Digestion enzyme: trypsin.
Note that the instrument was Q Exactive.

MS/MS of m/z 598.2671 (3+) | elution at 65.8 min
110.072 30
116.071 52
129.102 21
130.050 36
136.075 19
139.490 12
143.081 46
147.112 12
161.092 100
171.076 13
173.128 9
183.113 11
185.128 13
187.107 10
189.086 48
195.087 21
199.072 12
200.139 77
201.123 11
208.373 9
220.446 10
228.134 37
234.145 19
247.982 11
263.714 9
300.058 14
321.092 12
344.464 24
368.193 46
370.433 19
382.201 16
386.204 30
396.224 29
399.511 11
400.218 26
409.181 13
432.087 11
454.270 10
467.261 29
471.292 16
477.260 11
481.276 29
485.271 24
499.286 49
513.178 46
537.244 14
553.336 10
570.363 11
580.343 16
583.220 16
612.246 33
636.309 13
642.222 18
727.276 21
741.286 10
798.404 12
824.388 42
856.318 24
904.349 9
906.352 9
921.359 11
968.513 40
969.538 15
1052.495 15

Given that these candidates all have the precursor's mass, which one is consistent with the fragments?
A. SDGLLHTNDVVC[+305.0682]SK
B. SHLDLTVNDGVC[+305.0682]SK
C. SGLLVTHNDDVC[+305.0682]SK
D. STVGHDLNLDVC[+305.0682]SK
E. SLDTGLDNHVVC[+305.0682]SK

STVGHDLNLDVC[+305.0682]SK, choice D. Matched b and y ions stand at 5 for A, 5 for B, 6 for C, 8 for D and 6 for E.

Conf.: 90%
Matched peaks: 110.072 imm H, 129.102 y1-18, 147.112 y1, 161.092 a2, 171.076 b2-18, 189.086 b2, 234.145 y2, 409.181 int. VGHD, 642.222 y3, 741.286 y4, 824.388 b8, 856.318 y5, 1052.495 b10